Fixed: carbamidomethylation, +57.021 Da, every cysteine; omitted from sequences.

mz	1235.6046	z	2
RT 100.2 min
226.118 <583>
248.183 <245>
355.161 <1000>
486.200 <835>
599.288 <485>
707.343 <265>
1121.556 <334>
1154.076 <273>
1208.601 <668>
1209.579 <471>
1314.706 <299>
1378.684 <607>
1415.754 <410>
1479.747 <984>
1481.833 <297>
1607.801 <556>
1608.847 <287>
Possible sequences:
#1 TYPQEMIQTGISSIDVM(+15.99)NSIAR (strong)
Mods: oxidation on M17
Calculated monoisotopic mass: 2469.1880 Da
Matched intensity: 61%
Cleavages seen: 6 of 21
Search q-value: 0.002
Precursor neutral mass: 2469.195 Da
Residues whose order the peaks leave open: T1-I7, G10-I11, S13-V16, M17-R22
Ions assigned:
* 355.16 = PQE internal
* 1479.75 = y14
* 486.20 = PQEM internal
* 1208.60 = y11
* 1378.68 = y13
* 1607.80 = y15
* 1121.56 = y10
* 707.34 = y6

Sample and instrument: Proteolysis was carried out with trypsin. Spectra from Q Exactive HF.